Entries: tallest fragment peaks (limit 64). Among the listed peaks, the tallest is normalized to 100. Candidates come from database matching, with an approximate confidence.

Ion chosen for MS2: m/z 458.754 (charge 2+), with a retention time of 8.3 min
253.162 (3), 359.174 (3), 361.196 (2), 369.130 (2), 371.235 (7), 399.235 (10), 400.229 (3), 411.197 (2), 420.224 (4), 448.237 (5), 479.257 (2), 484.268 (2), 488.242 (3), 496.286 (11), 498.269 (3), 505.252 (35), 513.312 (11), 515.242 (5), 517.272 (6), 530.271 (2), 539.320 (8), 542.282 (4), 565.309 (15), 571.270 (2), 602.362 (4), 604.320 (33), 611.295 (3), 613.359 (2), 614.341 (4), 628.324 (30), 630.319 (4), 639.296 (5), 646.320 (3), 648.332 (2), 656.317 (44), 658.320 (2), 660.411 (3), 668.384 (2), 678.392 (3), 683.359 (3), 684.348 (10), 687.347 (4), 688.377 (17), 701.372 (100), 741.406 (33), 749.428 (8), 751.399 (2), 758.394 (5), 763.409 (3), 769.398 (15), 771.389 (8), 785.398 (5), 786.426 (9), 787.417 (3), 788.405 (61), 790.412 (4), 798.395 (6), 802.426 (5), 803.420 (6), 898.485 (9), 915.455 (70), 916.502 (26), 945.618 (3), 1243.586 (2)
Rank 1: KSPVGSWR
Posterior probability: 99%
Alternative assignments: nothing close
Mods: none
Molecular formula: C41H65N13O11
Calculated monoisotopic mass: 915.4926 Da
Share of listed intensity explained: 38%
Bonds covered: 5 of 7
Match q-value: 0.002
Protein's organism: Mus musculus
Precursor neutral mass: 915.493 Da
Peak assignments:
361.20  y2
505.25  y4
604.32  y5
701.37  y6
788.41  y7
683.36  y6-H2O
684.35  y6-NH3
916.50  precursor
Another precursor seems to contribute: IREPC[Carbamidomethyl]LK, 2+, precursor 458.26. Ions: b3 399.24, y3 420.22, b4 496.29, y5 646.32, b5 656.32, b6 769.40, y6 802.43

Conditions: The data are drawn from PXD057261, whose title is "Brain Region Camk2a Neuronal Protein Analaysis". Source species: Mus musculus. Sample conditions: extract: BONCAT-labelled protein enrichment (DBCO beads). Proteolysis: trypsin. Instrument: timsTOF Pro.